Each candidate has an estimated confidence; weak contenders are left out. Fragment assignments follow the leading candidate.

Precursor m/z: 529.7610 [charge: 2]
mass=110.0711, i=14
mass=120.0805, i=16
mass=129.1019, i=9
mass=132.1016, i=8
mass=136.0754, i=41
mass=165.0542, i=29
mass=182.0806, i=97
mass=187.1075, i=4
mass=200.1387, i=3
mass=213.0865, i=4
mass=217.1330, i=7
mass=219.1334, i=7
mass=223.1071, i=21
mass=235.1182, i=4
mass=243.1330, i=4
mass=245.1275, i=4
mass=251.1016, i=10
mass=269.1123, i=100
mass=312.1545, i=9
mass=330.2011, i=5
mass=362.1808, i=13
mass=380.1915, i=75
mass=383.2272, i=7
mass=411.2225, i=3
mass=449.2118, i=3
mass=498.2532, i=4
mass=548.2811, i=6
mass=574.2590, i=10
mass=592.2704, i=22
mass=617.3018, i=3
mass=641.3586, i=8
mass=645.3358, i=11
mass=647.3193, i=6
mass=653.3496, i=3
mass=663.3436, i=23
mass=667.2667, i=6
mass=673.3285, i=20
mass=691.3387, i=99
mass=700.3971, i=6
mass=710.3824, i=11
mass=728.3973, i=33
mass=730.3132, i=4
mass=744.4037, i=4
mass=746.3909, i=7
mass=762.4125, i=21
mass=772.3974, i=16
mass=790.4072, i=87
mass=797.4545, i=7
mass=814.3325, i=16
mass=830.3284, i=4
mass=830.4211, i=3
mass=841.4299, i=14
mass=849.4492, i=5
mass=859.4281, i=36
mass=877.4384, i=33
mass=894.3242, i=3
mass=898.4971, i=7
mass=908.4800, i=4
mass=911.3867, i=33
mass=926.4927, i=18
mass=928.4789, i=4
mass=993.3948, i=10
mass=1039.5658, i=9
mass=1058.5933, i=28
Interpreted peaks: y1 = 182.0806, y2 = 269.1123, b2 = 243.1330, b3 = 380.1915, b5 = 592.2704, b6 = 691.3387, b7 = 790.4072, b8 = 877.4384, y2-H2O = 251.1016, b3-H2O = 362.1808, b5-H2O = 574.2590, b6-H2O = 673.3285, b7-H2O = 772.3974, b8-H2O = 859.4281, a6 = 663.3436, a7 = 762.4125, a8 = 849.4492, internal VS = 187.1075, internal PD = 213.0865, internal HP = 235.1182, internal PDV = 312.1545, internal PDVV = 411.2225, internal HPDV = 449.2118, internal PDVVS = 498.2532, immonium H = 110.0711, immonium Y = 136.0754
Sequences that fit: {"ELHPDVVSY": "99%"}
Modifications: none; Molecular formula: C48H71N11O16; Precursor error: -0.5 ppm; Explained intensity: 66%; Protein match: Transcription initiation factor TFIID subunit 4 (TAF4, O00268); Location: 893-901; Residues whose order the peaks leave open: E1-L2, P4-D5

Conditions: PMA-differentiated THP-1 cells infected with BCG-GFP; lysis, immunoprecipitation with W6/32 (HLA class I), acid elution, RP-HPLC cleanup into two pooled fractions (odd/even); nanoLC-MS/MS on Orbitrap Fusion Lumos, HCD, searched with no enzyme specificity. Keep in mind that nobody digested this sample with a protease before measuring it. Spectrometer: Orbitrap Fusion Lumos.